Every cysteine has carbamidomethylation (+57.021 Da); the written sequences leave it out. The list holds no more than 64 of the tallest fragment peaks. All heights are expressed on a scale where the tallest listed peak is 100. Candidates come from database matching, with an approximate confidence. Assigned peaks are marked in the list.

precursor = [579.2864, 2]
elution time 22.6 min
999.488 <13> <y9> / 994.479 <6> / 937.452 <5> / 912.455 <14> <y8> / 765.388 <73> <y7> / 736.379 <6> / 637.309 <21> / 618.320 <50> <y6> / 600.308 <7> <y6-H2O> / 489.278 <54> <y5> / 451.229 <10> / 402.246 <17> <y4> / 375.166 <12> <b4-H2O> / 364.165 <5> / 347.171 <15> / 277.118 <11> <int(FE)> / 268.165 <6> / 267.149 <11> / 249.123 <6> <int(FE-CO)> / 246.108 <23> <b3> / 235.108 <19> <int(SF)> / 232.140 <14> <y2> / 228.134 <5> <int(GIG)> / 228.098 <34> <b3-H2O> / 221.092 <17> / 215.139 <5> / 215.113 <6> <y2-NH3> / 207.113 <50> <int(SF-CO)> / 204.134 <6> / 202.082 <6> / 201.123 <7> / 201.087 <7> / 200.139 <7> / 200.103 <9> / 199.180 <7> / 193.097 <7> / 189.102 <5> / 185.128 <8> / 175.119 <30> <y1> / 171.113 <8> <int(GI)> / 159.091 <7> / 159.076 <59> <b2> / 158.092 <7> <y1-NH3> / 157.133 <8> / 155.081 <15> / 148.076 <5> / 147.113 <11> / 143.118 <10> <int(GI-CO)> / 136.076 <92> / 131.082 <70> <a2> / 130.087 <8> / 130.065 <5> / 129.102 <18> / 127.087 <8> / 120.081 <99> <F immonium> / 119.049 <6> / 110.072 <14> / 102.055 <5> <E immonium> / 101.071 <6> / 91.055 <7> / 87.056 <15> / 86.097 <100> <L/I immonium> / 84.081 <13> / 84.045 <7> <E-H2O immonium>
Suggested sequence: SASFFESGIGR [firm]
Molecular formula: C51H76N14O17; Error: +6.0 ppm; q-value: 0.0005; Measured neutral mass: 1156.558 Da

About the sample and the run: Proteolytic enzyme: trypsin. How were the spectra acquired? On Q Exactive, using HCD.